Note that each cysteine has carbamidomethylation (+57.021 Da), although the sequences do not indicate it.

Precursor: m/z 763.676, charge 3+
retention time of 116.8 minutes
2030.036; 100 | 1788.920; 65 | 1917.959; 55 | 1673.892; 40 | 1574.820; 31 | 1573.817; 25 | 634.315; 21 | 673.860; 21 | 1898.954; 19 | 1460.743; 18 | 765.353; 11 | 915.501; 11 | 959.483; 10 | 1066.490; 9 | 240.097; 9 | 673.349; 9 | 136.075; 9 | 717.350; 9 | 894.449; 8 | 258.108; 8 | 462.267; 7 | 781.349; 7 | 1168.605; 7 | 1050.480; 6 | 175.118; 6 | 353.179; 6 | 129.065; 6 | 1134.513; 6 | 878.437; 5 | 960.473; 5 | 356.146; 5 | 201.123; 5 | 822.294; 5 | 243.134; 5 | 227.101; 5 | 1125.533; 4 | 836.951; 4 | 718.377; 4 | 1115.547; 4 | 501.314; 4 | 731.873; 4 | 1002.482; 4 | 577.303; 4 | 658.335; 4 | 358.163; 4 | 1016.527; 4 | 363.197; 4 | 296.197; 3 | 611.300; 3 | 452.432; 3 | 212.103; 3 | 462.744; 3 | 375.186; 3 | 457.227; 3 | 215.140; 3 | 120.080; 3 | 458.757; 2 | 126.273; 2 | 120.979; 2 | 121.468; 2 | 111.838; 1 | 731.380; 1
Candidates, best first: {"VTIEMPEEYM[+15.9949]GDIMGDVTSR": "tentative, 55%", "VTIEM[+15.9949]PEEYMGDIMGDVTSR": "doubtful, 20%", "VTIEMPEEYMGDIM[+15.9949]GDVTSR": "doubtful, 15%"}
Ions assigned under the best match: y6 = 634.315, y7 = 765.353, immonium Y = 136.075, y4 = 462.267, y10 = 1050.480, y1 = 175.118, y8 = 878.437, b2 = 201.123, y3 = 363.197, b3-H2O = 296.197

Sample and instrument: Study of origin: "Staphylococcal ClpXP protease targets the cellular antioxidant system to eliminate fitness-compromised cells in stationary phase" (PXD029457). Source species: Staphylococcus aureus. 100 µg protein reduced (DTT), alkylated (iodoacetamide), trypsin digested, C18 cleaned; 500 ng on 50 cm PepMap C18 nanoLC, 155 min gradient; Orbitrap Fusion Lumos DDA, HCD, MS1 120k, MS2 30k. Enzyme: trypsin. The data come from Orbitrap Fusion Lumos.